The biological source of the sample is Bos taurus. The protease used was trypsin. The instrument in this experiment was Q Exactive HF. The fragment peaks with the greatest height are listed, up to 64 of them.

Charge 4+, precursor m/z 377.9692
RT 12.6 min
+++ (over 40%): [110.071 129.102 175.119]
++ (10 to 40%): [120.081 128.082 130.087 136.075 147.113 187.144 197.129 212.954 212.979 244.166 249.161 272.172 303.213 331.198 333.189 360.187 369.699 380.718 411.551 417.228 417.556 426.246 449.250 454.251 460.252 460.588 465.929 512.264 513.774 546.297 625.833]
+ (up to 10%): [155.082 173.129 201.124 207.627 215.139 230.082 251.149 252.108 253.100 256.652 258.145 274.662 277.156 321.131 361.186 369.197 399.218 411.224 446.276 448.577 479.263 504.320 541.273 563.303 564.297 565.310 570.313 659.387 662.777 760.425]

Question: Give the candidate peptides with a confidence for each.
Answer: LKQIEHTLNEKR [secure, 99%]

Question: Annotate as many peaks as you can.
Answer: 175.119 y1 | 303.213 y2 | 546.297 y4 | 659.387 y5 | 760.425 y6 | 380.718 y6^2 | 449.250 y7^2 | 513.774 y8^2 | 570.313 y9^2 | 465.929 y11^3 | 207.627 y3-H2O^2 | 625.833 y10-NH3^2 | 417.228 b7-NH3^2 | 110.071 H immonium

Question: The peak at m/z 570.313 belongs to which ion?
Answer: The peak at m/z 570.313 is the ion y9^2, which here means the last 9 residues (IEHTLNEKR), charge 2+.

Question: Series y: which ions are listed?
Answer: y1, y2, y4, y5, y6, y7, y8, y9 and y11.

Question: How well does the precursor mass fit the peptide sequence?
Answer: Against the calculated m/z of 377.9690, the error is +0.4 ppm.